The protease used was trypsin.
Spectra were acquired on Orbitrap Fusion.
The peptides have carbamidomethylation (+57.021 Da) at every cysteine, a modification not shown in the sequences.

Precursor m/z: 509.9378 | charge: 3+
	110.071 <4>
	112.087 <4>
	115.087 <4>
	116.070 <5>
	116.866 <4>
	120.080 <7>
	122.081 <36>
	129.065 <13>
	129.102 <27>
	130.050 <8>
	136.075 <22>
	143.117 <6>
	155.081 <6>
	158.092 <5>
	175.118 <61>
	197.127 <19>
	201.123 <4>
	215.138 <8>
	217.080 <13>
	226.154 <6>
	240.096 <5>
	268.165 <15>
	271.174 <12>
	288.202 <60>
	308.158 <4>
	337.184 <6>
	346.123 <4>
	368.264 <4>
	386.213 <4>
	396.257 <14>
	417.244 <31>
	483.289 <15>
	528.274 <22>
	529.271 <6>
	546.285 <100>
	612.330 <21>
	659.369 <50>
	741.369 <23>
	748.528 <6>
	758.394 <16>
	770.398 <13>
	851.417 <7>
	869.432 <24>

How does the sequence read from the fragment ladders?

Precursor m/z = 509.9378, charge = 3+, neutral mass = 1526.792 Da.

Reading the y ions from the C-terminus, with water plus a proton (19.018) as the start:
y1 175.118: +156.100 = R
y2 288.202: +113.084 = L/I
y3 417.244: +129.042 = E
y4 546.285: +129.041 = E
y5 659.369: +113.084 = L/I
Final y -> MH+: 868.43 = a stretch that the mass alone does not identify

Reading the b ions from the N-terminus, with a proton (1.007) as the start:
b2 226.154: +225.147 = a gap, perhaps K + P
b4 396.257: +170.103 = a gap, perhaps A + V, or G + L/I
b5 483.289: +87.032 = S
b6 612.330: +129.041 = E
b7 741.369: +129.039 = E
b8 869.432: +128.063 = Q

Putting the steps together: {225.147}{170.103}SEEQLEELR. This is not a full sequence. Mass does not tell L from I, so L stands for either.

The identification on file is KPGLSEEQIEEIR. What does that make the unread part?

KP accounts for the 225.147 gap (calc. 225.148).
GL accounts for the 170.103 gap (calc. 170.106).
Peptide mass: 1526.794 Da (calculated).

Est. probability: 99%
Fragment matches: 112.087 immonium R-NH3, 155.081 int(PG), 158.092 y1-NH3, 175.118 y1, 201.123 int(LS), 217.080 int(SE), 226.154 b2, 268.165 int(PGL), 271.174 y2-NH3, 288.202 y2, 346.123 int(SEE), 368.264 a4, 396.257 b4, 417.244 y3, 483.289 b5, 528.274 y4-H2O, 546.285 y4, 612.330 b6, 659.369 y5, 741.369 b7, 770.398 y6-NH3, 851.417 b8-H2O, 869.432 b8